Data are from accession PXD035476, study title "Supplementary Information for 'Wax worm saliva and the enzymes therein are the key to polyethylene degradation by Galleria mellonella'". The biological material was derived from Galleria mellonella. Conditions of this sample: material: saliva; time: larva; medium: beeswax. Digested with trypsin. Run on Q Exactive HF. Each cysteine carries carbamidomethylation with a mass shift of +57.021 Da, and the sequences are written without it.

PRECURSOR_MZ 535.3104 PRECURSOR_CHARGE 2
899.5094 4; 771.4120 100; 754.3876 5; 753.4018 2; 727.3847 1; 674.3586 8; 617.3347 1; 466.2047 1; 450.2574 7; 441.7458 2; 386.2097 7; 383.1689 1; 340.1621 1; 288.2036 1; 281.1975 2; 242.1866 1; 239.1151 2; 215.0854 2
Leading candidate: GLKPGNNTIR
Estimated confidence: 99%
Modified residues: none | Theoretical neutral mass: 1068.6040 Da | Mass error: +2.1 ppm | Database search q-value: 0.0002 | Stretches of unproven order: G1-L2, N6-T8, I9-R10
Assigned peaks: 242.1866 [internal LK] | 281.1975 [b3-H2O] | 288.2036 [y2] | 383.1689 [internal PGNN] | 386.2097 [y7++] | 441.7458 [y8-NH3++] | 450.2574 [y8++] | 617.3347 [y5] | 674.3586 [y6] | 753.4018 [y7-H2O] | 754.3876 [y7-NH3] | 771.4120 [y7] | 899.5094 [y8]